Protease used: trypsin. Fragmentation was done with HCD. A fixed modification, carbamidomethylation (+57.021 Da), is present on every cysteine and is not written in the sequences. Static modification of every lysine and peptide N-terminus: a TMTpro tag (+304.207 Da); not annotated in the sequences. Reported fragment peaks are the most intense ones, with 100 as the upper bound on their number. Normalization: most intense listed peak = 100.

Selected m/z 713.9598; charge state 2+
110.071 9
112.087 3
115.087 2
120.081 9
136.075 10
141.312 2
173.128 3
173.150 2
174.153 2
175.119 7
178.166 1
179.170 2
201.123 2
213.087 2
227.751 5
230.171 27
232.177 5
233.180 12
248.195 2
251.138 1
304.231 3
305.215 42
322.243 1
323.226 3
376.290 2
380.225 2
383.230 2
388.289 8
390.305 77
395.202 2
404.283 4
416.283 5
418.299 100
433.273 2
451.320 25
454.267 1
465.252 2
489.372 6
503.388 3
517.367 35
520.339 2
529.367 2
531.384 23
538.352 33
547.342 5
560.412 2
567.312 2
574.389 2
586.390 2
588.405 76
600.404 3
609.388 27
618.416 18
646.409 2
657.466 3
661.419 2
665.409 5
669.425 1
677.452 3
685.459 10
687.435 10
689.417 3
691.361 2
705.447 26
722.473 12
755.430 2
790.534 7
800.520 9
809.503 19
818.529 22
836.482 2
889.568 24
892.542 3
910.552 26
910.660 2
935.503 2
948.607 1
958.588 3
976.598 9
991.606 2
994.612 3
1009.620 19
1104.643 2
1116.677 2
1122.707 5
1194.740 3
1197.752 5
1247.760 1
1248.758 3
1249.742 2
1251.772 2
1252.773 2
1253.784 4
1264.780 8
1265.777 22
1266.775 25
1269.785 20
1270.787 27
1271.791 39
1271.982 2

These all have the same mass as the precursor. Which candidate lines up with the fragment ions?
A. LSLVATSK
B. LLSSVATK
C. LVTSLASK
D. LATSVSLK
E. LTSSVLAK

Option C.

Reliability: almost certain, 99%
Ion assignments: b1 = 418.30 | a1 = 390.31 | tag ion = 305.22 | b2 = 517.37 | y2 = 538.35 | y3 = 609.39 | b4 = 705.45 | y6 = 910.55 | y1 = 451.32 | b6 = 889.57 | b5 = 818.53 | y7 = 1009.62 | y5 = 809.50 | b3 = 618.42 | y4 = 722.47 | b4-H2O = 687.44 | b5-H2O = 800.52 | b7 = 976.60 | a5 = 790.53 | a2 = 489.37 | y6-H2O = 892.54 | a4 = 677.45 | b7-H2O = 958.59 | b3-H2O = 600.40 | int VT-CO = 173.13 | y2-H2O = 520.34 | y7-H2O = 991.61 | int VT = 201.12 | a7 = 948.61